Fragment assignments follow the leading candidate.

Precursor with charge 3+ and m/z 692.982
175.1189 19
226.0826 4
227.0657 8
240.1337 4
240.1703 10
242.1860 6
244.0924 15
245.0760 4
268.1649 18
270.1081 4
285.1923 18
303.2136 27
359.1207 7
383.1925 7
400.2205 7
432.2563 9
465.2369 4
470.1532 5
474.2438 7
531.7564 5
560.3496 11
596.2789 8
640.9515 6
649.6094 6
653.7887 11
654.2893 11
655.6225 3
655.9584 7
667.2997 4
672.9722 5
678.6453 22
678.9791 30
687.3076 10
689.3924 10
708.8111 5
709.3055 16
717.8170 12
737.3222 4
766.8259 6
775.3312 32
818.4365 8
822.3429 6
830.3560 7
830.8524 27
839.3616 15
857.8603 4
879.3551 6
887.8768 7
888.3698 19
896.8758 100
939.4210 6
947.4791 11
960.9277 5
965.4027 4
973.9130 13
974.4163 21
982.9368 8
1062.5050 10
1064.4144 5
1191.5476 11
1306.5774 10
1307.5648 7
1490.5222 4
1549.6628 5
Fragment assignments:
| m/z | ion |
|---|---|
| 896.8758 | y14^2 |
| 775.3312 | y12^2 |
| 303.2136 | y2 |
| 830.8524 | y13-NH3^2 |
| 175.1189 | y1 |
| 888.3698 | y14-NH3^2 |
| 268.1649 | b2-NH3 |
| 285.1923 | b2 |
| 709.3055 | y11-NH3^2 |
| 839.3616 | y13^2 |
| 244.0924 | internal DQ |
| 717.8170 | y11^2 |
| 947.4791 | y7 |
| 1191.5476 | y9 |
| 654.2893 | y10^2 isotope |
| 653.7887 | y10^2 |
| 560.3496 | y4 |
| 687.3076 | prec-NH3^3 |
| 1306.5774 | y10 |
| 1062.5050 | y8 |
| 689.3924 | y5 |
| 432.2563 | y3 |
| 818.4365 | y6 |
| 227.0657 | internal DE-H2O |
| 596.2789 | y9^2 |
| 383.1925 | b3-NH3 |
| 359.1207 | internal DQD |
| 400.2205 | b3 |
| 830.3560 | y13-H2O^2 |
| 474.2438 | y7^2 |
| 879.3551 | b14-NH3^2 |
| 766.8259 | y12-NH3^2 |
| 640.9515 | y15^3 |
| 960.9277 | y15^2 |
| 708.8111 | y11-H2O^2 |
| 1549.6628 | y12 |
| 531.7564 | y8^2 |
| 465.2369 | y7-H2O^2 |
| 245.0760 | internal DE |
Call: [Carbamyl]-LKDQDQDEDEEEKEKR
Match confidence: almost certain, 99%
Calculated monoisotopic mass: 2075.9243 Da; Protein: General transcription factor IIF subunit 1 (GTF2F1, P35269); Neutral mass: 2075.924 Da

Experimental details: Sample organism: Homo sapiens. Allele-specific transcription factor binding at colorectal cancer risk SNPs was mapped by DNA pulldown of nuclear extracts from colorectal cancer cell lines with reference or alternate allele oligonucleotides, followed by quantitative proteomics. The design compares the two alleles of each SNP, with rs1800734 studied in most depth across three cell lines. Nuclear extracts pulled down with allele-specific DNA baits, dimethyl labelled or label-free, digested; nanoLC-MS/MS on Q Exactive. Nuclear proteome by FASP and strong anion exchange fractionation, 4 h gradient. Sample conditions: strain: LoVo. The proteins were cleaved with trypsin. Fragmentation used: HCD.